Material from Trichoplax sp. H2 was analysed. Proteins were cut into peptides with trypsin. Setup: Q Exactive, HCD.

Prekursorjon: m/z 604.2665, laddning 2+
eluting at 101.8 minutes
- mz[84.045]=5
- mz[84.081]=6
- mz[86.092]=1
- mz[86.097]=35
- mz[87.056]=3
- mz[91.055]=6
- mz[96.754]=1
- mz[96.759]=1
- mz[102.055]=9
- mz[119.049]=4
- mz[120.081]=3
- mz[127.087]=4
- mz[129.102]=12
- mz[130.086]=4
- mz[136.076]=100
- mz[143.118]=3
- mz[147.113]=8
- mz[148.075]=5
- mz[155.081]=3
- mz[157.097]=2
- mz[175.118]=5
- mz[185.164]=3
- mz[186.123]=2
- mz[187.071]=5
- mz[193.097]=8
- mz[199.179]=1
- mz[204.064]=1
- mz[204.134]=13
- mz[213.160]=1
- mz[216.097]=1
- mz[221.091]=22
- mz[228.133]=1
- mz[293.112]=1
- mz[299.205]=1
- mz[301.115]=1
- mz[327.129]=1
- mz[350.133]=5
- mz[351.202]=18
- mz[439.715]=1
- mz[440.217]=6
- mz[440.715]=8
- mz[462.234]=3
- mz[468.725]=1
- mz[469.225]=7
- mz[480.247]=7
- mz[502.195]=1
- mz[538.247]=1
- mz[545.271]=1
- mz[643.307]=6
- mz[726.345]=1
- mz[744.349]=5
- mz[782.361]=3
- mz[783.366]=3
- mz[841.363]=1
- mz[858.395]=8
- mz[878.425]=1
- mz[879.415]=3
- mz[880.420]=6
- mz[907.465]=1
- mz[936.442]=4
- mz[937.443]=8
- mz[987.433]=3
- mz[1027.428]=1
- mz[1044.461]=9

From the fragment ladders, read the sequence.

Charge 2+ and m/z 604.2665 put the neutral mass of the precursor at 1206.518 Da.

Starting from water plus a proton (19.018), the y series reads from the C-terminus:
y1 147.113: +128.095 = K
y2 204.134: +57.021 = G
y3 351.202: +147.068 = F
y4 480.247: +129.045 = E
y5 643.307: +163.060 = Y
y6 744.349: +101.042 = T
y7 858.395: +114.046 = N
y8 987.433: +129.038 = E
y9 1044.461: +57.028 = G
Whole peptide (MH+) minus the last y ion: 163.06 = Y

Reading from the N-terminal end, the b series starts at a proton (1.007):
b2 221.091: +220.084 = a gap, perhaps G + Y
b3 350.133: +129.042 = E

The peptide that matches is YGENTYEFGK, with a calculated mass of 1206.519 Da.

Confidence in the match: near certain, 99%
Explained peaks:
imm. E-H2O 84.045
imm. K-NH3 84.081
imm. N 87.056
imm. E 102.055
imm. F 120.081
y1-H2O 129.102
y1-NH3 130.086
imm. Y 136.076
y1 147.113
y2-H2O 186.123
GE internal 187.071
a2 193.097
y2 204.134
NT internal 216.097
b2 221.091
YE internal 293.112
GEN internal 301.115
b3 350.133
y3 351.202
y4-H2O 462.234
y4 480.247
y5 643.307
y6-H2O 726.345
y6 744.349
y7-NH3 841.363
y7 858.395
y8 987.433
y9-NH3 1027.428
y9 1044.461